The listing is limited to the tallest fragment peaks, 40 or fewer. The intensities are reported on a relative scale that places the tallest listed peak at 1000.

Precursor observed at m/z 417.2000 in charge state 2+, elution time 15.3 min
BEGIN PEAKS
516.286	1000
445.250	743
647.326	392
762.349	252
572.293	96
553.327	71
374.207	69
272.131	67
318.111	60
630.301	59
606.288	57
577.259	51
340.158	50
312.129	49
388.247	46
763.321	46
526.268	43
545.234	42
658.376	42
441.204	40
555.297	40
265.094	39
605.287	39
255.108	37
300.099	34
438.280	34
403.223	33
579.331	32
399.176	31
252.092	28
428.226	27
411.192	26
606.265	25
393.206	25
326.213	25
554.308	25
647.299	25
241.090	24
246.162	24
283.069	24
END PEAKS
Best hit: ADMAGVNR 0.99
PTMs: none
Calculated monoisotopic mass: 832.3861 Da
Matched intensity: 69%
Bond coverage: 5 of 7
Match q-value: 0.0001
Organism: Caulobacter vibrioides
Observed mass: 832.385 Da
Order not shown by the fragments: G5-V6, N7-R8
What each peak is:
m/z 272.131: y2-NH3
m/z 300.099: b3-H2O
m/z 318.111: b3
m/z 428.226: y4-NH3
m/z 445.250: y4
m/z 516.286: y5
m/z 545.234: b6
m/z 630.301: y6-NH3
m/z 647.326: y6
m/z 762.349: y7

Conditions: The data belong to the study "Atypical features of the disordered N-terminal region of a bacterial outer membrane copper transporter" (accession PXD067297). Sample origin: Caulobacter vibrioides NA1000. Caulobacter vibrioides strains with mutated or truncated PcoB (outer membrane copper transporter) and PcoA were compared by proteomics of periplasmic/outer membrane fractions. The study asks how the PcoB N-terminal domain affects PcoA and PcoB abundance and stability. Recorded for this sample: strain: NA1000; medium: PYE. Proteins were cut into peptides with trypsin. Tandem mass spectra were obtained on timsTOF Pro.